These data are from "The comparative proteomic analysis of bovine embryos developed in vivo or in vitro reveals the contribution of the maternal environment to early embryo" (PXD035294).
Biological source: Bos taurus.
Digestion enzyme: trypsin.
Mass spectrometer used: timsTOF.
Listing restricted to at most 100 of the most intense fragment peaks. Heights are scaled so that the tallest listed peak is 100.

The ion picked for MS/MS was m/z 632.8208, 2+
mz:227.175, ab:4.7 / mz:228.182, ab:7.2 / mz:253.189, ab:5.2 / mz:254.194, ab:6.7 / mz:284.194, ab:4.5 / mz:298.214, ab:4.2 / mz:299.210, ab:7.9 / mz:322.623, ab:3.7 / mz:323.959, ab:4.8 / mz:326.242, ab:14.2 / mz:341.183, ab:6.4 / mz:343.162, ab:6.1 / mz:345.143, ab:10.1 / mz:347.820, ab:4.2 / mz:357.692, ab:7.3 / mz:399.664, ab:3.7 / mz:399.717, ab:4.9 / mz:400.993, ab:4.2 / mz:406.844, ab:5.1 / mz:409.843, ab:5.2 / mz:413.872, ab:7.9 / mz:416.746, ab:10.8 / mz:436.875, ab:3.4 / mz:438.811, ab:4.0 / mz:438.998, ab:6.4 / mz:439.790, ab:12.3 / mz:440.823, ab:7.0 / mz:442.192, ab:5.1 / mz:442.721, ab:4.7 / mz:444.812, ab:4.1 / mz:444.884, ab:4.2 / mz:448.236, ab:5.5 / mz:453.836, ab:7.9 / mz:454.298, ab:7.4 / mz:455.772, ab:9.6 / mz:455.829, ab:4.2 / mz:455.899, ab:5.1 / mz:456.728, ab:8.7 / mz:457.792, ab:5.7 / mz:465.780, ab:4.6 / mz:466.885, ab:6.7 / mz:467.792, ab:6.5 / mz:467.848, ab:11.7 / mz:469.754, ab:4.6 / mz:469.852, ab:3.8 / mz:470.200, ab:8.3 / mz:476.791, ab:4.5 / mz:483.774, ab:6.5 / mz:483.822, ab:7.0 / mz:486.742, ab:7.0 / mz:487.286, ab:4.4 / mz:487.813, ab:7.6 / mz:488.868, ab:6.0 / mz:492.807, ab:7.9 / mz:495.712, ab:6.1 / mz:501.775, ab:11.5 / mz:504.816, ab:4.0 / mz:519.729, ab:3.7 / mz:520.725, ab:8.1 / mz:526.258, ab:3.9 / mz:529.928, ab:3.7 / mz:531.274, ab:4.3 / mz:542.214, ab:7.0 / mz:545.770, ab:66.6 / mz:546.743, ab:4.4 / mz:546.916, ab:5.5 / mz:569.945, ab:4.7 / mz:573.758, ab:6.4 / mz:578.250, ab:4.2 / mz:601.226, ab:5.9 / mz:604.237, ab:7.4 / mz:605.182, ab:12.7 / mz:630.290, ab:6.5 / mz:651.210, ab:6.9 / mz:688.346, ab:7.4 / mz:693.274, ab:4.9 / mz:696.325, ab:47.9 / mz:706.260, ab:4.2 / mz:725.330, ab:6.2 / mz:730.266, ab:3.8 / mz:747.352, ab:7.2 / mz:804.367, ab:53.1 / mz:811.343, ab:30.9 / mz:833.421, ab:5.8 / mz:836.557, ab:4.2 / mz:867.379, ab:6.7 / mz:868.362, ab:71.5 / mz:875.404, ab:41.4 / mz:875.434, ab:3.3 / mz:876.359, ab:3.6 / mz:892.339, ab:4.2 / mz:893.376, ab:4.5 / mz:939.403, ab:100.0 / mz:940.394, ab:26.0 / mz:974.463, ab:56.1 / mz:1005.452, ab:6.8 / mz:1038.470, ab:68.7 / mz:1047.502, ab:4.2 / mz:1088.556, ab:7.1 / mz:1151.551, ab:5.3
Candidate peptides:
1. ILVAGDTM[Oxidation]DSVK 0.99
Mods: oxidation on M8
Calculated monoisotopic mass: 1263.6381 Da
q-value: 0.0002
Measured neutral mass: 1263.627 Da
Peak assignments: 227.175 (b2) | 284.194 (int. LVA) | 326.242 (b3) | 448.236 (y4) | 454.298 (b5) | 470.200 (y9²⁺) | 519.729 (y10²⁺) | 531.274 (y5-CH4SO) | 578.250 (y5-NH3) | 696.325 (y6) | 804.367 (y8-CH4SO) | 811.343 (y7) | 868.362 (y8) | 875.404 (y9-CH4SO) | 939.403 (y9) | 1038.470 (y10) | 1151.551 (y11)